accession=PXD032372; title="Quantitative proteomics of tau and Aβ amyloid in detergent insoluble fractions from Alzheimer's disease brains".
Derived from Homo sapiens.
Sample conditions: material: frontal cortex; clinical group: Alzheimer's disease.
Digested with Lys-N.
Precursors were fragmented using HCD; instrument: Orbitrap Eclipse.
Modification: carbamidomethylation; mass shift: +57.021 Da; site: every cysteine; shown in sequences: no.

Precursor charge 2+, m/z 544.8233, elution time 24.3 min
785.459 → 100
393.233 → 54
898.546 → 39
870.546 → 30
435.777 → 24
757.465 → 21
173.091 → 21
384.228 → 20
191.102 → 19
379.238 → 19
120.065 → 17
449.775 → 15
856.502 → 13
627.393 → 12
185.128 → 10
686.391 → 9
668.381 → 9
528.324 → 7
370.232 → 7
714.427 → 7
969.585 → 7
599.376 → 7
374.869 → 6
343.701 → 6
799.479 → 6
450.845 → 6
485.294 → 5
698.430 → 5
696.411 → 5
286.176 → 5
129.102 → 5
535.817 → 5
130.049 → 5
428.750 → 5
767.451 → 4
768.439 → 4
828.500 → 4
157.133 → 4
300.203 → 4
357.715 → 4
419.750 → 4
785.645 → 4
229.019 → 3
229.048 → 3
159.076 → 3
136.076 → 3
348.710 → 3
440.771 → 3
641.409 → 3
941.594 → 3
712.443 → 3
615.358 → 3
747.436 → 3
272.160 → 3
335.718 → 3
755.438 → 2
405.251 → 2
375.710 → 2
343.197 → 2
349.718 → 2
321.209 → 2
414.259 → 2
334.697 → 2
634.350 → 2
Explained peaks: 120.065 = y1 | 191.102 = y2 | 528.324 = b5 | 627.393 = b6 | 714.427 = b7 | 357.715 = b7^2 | 785.459 = b8 | 393.233 = b8^2 | 898.546 = b9 | 449.775 = b9^2 | 969.585 = b10 | 485.294 = b10^2 | 173.091 = y2-18 | 286.176 = y3-18 | 696.411 = b7-18 | 348.710 = b7-18^2 | 767.451 = b8-18 | 768.439 = b8-17 | 384.228 = b8-18^2 | 440.771 = b9-18^2 | 757.465 = a8 | 870.546 = a9 | 535.817 = parent-18^2 | 157.133 = int(AI-28) | 159.076 = int(SA) | 185.128 = int(AI) | 272.160 = int(SAI) | 343.197 = int(TAAV)
Assignment: KRTAAVSAIAT [0.99]
Modified residues: none
Chemical formula: C46H85N15O15
Monoisotopic mass: 1087.6350 Da
Mass error: -2.7 ppm
Intensity explained: 69%
Bonds covered: 6 of 10
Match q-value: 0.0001
Organism: Homo sapiens
Order taken from the database: K1-A5